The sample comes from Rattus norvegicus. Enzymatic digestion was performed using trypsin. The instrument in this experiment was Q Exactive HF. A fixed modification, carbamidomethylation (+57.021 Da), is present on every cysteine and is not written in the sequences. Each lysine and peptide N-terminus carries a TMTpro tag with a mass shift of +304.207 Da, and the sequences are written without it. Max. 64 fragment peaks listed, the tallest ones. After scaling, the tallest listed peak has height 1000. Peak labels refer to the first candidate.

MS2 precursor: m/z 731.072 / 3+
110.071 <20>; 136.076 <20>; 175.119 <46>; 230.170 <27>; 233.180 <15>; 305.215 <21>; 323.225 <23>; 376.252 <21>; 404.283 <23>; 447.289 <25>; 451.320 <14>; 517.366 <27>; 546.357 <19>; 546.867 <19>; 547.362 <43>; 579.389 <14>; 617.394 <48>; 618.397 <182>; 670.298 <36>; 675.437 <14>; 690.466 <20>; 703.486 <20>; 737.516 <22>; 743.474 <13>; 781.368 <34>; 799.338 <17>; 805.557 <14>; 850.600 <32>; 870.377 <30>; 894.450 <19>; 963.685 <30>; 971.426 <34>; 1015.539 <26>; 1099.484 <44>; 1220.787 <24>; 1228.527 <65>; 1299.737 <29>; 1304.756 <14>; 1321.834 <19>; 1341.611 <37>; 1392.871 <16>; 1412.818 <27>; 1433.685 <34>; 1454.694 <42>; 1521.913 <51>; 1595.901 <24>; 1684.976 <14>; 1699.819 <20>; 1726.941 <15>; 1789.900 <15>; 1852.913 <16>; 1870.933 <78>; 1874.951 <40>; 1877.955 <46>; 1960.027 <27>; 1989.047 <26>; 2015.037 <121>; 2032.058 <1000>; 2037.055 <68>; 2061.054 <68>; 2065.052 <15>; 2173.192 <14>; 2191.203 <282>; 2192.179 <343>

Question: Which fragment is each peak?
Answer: 175.12 -> y1 +R | 670.30 -> y5 | 799.34 -> y6 +E | 870.38 -> y7 +A | 971.43 -> y8 +T | 1099.48 -> y9 +Q | 1228.53 -> y10 +E | 1341.61 -> y11 +I | 1454.69 -> y12 +L | 737.52 -> b1 +K | 850.60 -> b2 +L | 963.69 -> b3 +I | 546.87 -> b4^2 +E | 1220.79 -> b5 +Q | 1321.83 -> b6 +T | 1392.87 -> b7 +A | 1521.91 -> b8 +E | 1684.98 -> b9 +Y | 2191.20 -> parent | 136.08 -> Imm-Y | 305.22 -> intact tag

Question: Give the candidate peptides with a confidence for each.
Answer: {"KLIEQTAEYACTR": "99%"}
Likely also present: VLSRPNAQELPSMYQR, 3+, precursor 731.73. Ions: 517.37 -> b2 | 781.37 -> y6 | 894.45 -> y7 | 1299.74 -> b9 | 1412.82 -> b10 | 1433.69 -> y12 | 1789.90 -> y15